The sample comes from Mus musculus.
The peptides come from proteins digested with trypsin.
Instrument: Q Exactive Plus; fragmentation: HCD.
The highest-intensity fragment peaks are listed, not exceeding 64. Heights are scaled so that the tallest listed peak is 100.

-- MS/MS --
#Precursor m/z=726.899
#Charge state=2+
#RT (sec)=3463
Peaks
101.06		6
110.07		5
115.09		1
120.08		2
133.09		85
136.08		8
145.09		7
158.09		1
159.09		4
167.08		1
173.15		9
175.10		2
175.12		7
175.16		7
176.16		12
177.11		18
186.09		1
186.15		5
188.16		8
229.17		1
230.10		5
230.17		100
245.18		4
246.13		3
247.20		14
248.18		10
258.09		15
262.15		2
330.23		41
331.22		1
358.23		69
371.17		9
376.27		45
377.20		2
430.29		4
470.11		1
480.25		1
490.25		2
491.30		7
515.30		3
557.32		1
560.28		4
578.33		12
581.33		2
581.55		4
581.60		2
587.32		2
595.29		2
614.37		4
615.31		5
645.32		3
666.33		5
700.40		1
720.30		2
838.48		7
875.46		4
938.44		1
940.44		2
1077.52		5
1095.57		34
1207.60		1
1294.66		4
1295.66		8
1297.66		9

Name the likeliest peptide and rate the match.
(+229.16)-QPC(+57.02)IFSDK(+229.16) [95%]

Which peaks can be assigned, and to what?
| m/z | ion |
|---|---|
| 376.27 | y1 |
| 491.30 | y2 |
| 578.33 | y3 |
| 838.48 | y5 |
| 1095.57 | y7 |
| 358.23 | b1 |
| 615.31 | b3 |
| 875.46 | b5 |
| 1077.52 | b7 |
| 330.23 | a1 |
| 587.32 | a3 |
| 371.17 | int PC(+57.02)I |
| 720.30 | int PC(+57.02)IFSD |
| 120.08 | imm(F) |
| 230.17 | cleaved tag |